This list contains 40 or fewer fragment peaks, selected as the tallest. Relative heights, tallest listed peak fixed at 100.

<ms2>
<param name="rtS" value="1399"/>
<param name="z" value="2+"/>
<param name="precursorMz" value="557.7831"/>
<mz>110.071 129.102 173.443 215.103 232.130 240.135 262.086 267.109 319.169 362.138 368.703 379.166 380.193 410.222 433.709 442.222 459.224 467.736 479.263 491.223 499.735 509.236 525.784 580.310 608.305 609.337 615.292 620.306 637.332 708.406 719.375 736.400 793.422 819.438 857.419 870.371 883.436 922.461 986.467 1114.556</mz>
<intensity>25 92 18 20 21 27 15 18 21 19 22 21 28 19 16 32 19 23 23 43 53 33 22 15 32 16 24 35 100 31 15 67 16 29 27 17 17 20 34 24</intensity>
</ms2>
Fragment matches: y2 232.130, y3 379.166, y5 615.292, y7 857.419, y8 986.467, b5 637.332, b5 2+ 319.169, b6 736.400, b6 2+ 368.703, b7 883.436, b7 2+ 442.222, y2-NH3 215.103, y3-NH3 362.138, y7-CH4SO 793.422, y8-CH4SO 922.461, b2-H2O 240.135, b5-NH3 620.306, b6-NH3 719.375, b7-CH4SO 819.438, b7-NH3 2+ 433.709, a5 609.337, a6 708.406, precursor-CH4SO 2+ 525.784, precursor 1114.556, internal-M(+15.99)N 262.086, internal-EH 267.109, internal-IEH 380.193, internal-IEHV 479.263, internal-EIEH 509.236, H immonium 110.071
Possible sequences: {"KEIEHVM(+15.99)NV": 0.99}
PTMs: oxidation on M7; Chemical formula: C47H79N13O16S; Theoretical neutral mass: 1113.5488 Da; Matched intensity: 71%; Cleavages seen: 6 of 8; Protein: Kinesin-like protein KIF3B (KIF3B, O15066); Protein's organism: Homo sapiens; Measured neutral mass: 1113.552 Da; Order not shown by the fragments: I3-E4, N8-V9

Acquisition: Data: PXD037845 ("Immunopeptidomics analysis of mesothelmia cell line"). In terms of species, the sample is from Homo sapiens. The peptides were not produced by a protease digestion step. These spectra were measured on Orbitrap Fusion.